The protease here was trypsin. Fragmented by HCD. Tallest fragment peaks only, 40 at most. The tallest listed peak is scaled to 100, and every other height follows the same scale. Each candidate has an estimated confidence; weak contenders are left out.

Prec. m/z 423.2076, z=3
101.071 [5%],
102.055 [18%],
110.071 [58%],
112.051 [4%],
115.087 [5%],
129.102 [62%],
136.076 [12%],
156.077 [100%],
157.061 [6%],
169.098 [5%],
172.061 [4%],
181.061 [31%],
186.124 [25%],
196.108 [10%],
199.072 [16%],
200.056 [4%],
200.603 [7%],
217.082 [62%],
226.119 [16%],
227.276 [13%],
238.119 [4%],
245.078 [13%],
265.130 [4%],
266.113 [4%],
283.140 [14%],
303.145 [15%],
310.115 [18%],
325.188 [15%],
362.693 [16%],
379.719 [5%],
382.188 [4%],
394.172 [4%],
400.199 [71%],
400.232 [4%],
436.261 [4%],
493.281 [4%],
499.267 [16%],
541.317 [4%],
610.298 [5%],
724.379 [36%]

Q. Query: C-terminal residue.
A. Histidine [H].

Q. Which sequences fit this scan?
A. DENGKPQVPFH (very strong, 99%)

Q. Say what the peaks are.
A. 101.071 immonium Q | 102.055 immonium E | 110.071 immonium H | 156.077 y1 | 186.124 internal-GK | 200.603 y3++ | 217.082 a2 | 226.119 internal-PQ | 245.078 b2 | 303.145 y2 | 325.188 internal-PQV | 362.693 y6++ | 382.188 y3-H2O | 400.199 y3 | 499.267 y4 | 610.298 y5-NH3 | 724.379 y6